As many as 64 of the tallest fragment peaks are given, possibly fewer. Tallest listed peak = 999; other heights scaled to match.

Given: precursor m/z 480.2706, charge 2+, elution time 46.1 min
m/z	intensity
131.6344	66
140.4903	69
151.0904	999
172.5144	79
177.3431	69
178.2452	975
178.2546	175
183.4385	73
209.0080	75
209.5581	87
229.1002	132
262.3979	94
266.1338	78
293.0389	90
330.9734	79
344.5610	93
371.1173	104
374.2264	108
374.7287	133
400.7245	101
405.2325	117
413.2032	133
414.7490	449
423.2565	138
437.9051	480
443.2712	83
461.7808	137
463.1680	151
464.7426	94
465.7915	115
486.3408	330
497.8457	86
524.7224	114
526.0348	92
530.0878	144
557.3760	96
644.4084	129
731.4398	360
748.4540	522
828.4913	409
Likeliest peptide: MPSSAVRVL
Posterior probability: 99%
Precursor error: -0.4 ppm
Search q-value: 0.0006
Organism: Homo sapiens
Fragment matches: 229.1002 b2+, 414.7490 y8++, 486.3408 y4+, 557.3760 y5+, 644.4084 y6+, 731.4398 y7+, 828.4913 y8+

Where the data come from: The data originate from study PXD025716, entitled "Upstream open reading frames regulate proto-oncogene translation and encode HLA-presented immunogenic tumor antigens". Taxon: Homo sapiens. Sample details: material: CD34-enriched hematopoietic progenitor cells from mobilized blood; clinical group: benign (no hematological malignancy); extract: HLA class I peptides (W6/32 immunoaffinity); method: nano-LC-MS/MS, Orbitrap Fusion Lumos, CID, positive. The peptides under study were measured in the absence of a protease digestion step. Note that fragmentation was by CID.